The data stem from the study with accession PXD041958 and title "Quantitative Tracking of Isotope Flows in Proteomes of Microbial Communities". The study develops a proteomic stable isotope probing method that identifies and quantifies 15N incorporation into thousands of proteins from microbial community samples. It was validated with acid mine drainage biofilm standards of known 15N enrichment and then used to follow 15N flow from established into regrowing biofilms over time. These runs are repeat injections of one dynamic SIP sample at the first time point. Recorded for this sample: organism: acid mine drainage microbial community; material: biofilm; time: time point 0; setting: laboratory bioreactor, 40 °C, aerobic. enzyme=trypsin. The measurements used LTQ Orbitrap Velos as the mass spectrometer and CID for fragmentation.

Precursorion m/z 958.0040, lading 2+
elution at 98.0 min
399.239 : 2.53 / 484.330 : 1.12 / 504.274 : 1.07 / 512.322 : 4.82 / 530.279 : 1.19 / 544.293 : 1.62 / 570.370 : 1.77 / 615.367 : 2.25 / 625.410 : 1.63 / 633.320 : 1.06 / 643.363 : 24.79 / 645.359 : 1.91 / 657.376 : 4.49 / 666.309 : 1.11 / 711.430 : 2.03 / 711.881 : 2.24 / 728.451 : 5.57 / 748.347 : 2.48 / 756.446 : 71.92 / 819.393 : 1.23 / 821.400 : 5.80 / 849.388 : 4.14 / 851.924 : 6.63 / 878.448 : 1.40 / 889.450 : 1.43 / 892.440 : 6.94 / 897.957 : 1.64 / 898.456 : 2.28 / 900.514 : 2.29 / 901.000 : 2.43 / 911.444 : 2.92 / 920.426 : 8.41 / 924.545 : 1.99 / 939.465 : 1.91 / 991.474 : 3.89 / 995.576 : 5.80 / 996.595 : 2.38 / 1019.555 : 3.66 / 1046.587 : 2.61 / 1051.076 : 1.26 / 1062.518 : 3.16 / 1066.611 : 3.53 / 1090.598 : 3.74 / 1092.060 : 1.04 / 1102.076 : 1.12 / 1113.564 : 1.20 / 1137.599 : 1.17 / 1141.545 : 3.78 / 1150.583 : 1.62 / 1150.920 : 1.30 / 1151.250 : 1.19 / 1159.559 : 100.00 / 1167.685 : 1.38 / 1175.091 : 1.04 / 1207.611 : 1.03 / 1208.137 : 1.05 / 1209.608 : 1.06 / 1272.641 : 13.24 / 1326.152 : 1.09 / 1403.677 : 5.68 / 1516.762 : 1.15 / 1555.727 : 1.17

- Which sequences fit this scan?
  IVWLMIPAAATDETIDR
Reliability: 99%

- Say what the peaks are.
  399.239: b3
484.330: a4
504.274: y4
512.322: b4
530.279: int(VWLM)
544.293: int(WLMI)
615.367: a5
633.320: y5
643.363: b5
728.451: a6
748.347: y6
756.446: b6
849.388: y7
851.924: y15^2
920.426: y8
924.545: b8
991.474: y9
995.576: b9
1062.518: y10
1066.611: b10
1141.545: y11-H2O
1159.559: y11
1272.641: y12
1403.677: y13
1516.762: y14